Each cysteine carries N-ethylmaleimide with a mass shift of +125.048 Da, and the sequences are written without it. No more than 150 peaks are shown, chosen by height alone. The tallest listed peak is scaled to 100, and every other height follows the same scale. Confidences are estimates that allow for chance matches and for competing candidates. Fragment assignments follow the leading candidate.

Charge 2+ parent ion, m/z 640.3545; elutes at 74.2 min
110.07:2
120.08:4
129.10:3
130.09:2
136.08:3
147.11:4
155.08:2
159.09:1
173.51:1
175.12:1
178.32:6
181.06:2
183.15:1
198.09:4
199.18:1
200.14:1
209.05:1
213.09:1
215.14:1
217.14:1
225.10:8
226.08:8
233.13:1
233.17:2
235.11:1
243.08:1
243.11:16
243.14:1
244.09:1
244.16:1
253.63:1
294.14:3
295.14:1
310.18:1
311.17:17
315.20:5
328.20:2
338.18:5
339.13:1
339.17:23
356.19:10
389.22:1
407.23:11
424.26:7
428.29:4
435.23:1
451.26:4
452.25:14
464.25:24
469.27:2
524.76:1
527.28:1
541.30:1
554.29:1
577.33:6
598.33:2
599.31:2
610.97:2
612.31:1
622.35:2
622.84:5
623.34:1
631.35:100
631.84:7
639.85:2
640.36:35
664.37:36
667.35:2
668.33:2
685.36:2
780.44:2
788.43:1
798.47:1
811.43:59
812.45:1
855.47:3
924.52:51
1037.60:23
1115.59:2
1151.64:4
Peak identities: 120.08 is immonium F | 129.10 is y1-H2O | 130.09 is y1-NH3 | 136.08 is immonium Y | 147.11 is y1 | 155.08 is int. GP | 225.10 is b2-H2O | 226.08 is b2-NH3 | 235.11 is int. FS | 243.11 is b2 | 310.18 is y2 | 328.20 is a3 | 338.18 is b3-H2O | 339.17 is b3-NH3 | 356.19 is b3 | 389.22 is y3-H2O | 407.23 is y3 | 451.26 is b4-H2O | 452.25 is b4-NH3 | 464.25 is y4 | 469.27 is b4 | 577.33 is y5 | 598.33 is b5-H2O | 599.31 is b5-NH3 | 631.35 is p-H2O 2+ | 664.37 is y6 | 685.36 is b6-H2O | 811.43 is y7 | 855.47 is b8-H2O | 924.52 is y8 | 1037.60 is y9 | 1115.59 is b10-H2O | 1151.64 is y10
Peptide candidates:
  QNILFSIGPYK [secure]
Modified residues: none; Formula: C61H94N14O16; Monoisotopic mass: 1278.6972 Da; Matched intensity: 76%; Precursor neutral mass: 1278.694 Da

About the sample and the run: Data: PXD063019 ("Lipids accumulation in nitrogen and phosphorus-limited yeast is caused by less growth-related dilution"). Species listed for the study: Yarrowia lipolytica and Rhodotorula toruloides. Sample conditions: strain: IFO0880; material: cells; method: label-free data-dependent acquisition, Orbitrap Fusion Lumos. enzyme=trypsin. Precursor fragmentation: HCD.